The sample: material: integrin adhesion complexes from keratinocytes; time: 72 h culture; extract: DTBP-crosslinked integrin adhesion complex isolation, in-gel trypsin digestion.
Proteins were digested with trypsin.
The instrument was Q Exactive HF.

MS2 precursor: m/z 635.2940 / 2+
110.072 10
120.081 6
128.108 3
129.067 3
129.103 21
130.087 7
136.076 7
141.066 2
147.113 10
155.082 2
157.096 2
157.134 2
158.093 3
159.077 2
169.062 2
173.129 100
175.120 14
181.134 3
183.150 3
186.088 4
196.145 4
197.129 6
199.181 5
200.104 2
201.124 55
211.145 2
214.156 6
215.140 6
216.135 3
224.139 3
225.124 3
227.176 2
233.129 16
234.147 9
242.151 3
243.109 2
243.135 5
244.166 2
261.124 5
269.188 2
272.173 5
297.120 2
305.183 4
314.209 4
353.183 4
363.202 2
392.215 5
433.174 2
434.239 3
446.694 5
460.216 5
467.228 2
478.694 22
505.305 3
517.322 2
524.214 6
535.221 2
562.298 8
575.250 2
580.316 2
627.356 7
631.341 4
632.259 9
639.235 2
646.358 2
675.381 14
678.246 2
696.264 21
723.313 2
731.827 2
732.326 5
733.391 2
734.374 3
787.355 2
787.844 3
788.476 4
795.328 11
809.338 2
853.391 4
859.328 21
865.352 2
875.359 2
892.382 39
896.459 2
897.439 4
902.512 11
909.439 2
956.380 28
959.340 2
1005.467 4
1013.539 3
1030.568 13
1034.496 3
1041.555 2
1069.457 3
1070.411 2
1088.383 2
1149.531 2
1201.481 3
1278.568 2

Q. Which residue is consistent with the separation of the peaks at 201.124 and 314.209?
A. The match is leucine or isoleucine (L/I): gap 113.085, residue mass 113.084.

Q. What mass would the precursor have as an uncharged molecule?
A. 1268.573 Da, obtained as 2 × (m/z − 1.00728).

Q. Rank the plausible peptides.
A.
- SILPYGDSM[Oxidation]DR (near certain)

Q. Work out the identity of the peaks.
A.
m/z 136.08: immonium Y
m/z 158.09: y1-NH3
m/z 173.13: a2
m/z 175.12: y1
m/z 183.15: internal-LP-CO
m/z 199.18: internal-IL-CO
m/z 201.12: b2
m/z 211.15: internal-LP
m/z 227.18: internal-IL
m/z 233.13: internal-PY-CO
m/z 261.12: internal-PY
m/z 314.21: b3
m/z 433.17: internal-PYGD
m/z 446.69: y8-CH4SO++
m/z 460.22: y4-CH4SO
m/z 478.69: y8++
m/z 524.21: y4
m/z 631.34: b6
m/z 696.26: y6
m/z 795.33: y7-CH4SO
m/z 859.33: y7
m/z 892.38: y8-CH4SO
m/z 956.38: y8
m/z 1005.47: y9-CH4SO
m/z 1069.46: y9